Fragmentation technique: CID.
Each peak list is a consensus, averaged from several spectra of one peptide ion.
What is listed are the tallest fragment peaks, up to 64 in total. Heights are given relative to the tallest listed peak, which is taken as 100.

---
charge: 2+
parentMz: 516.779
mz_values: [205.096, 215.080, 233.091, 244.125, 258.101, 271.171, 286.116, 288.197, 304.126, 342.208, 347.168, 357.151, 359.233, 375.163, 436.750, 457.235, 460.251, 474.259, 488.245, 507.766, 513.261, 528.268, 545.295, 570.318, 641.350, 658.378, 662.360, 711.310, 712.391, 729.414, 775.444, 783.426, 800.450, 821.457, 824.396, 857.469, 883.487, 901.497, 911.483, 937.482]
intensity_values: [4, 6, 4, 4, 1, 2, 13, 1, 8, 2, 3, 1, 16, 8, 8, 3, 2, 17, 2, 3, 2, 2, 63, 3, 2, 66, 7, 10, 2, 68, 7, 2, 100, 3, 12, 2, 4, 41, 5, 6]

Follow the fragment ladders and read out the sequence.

At charge 2+, a precursor m/z of 516.779 gives a neutral mass of 1031.543 Da.

y ladder (C-terminus first), start = water + proton (19.018):
y2 288.197: +269.179 = maybe L/I + R; order not shown
y3 359.233: +71.036 = A
y4 474.259: +115.026 = D
y5 545.295: +71.036 = A
y6 658.378: +113.083 = L/I
y7 729.414: +71.036 = A
y8 800.450: +71.036 = A
y9 901.497: +101.047 = T
From the last y ion to the intact peptide (MH+): 131.05 = M

b series, reading in from the N-terminus, initial value a proton (1.007):
b2 233.091: +232.084 = maybe M + T; order not shown
b3 304.126: +71.035 = A
b4 375.163: +71.037 = A
b5 488.245: +113.082 = L/I

Putting the steps together: MTAALADA[269.179]. This is not a full sequence. L = Leu or Ile.

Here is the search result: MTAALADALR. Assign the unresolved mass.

269.179 Da is LR, whose residues add up to 269.185.
The whole peptide comes to 1031.543 Da, against 1031.543 measured.

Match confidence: almost certain, 99%
Interpreted peaks:
205.096: a2
215.080: b2-H2O
233.091: b2
244.125: internal-TAA
258.101: internal-ADA
271.171: y2-NH3
286.116: b3-H2O
288.197: y2
304.126: b3
342.208: y3-NH3
347.168: a4
357.151: b4-H2O
359.233: y3
375.163: b4
457.235: y4-NH3
460.251: a5
474.259: y4
488.245: b5
507.766: p-H2O^2
528.268: y5-NH3
545.295: y5
641.350: y6-NH3
658.378: y6
712.391: y7-NH3
729.414: y7
783.426: y8-NH3
800.450: y8
883.487: y9-H2O
901.497: y9